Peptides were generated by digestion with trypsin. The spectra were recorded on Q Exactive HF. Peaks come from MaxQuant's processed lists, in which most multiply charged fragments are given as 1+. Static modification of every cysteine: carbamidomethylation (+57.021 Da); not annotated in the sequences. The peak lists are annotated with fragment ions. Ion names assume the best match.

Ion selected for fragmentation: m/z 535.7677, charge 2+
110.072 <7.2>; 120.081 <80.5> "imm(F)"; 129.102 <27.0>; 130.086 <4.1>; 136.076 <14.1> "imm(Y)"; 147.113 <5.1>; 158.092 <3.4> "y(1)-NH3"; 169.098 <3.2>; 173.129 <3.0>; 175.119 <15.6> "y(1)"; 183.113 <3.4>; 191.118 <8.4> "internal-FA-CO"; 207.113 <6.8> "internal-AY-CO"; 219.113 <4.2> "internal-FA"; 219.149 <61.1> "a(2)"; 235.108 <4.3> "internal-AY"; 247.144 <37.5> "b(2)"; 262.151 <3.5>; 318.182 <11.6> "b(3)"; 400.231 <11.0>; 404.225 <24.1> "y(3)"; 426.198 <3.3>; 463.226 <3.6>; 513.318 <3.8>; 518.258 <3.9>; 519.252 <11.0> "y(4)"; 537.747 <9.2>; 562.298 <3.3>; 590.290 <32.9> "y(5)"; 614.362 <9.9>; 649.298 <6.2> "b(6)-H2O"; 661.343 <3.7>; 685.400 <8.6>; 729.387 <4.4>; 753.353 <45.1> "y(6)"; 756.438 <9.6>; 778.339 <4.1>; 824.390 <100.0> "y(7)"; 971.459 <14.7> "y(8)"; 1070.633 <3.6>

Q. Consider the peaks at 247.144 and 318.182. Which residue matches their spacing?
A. Here the gap is 71.038, a match for alanine (A) with its residue mass of 71.037.

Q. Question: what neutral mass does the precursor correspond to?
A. It comes to 1069.521 Da, via (m/z − 1.00728) × 2.

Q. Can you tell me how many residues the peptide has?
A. A total of 9 residues.

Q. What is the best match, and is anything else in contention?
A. {"VFAYADTQR": "99%"}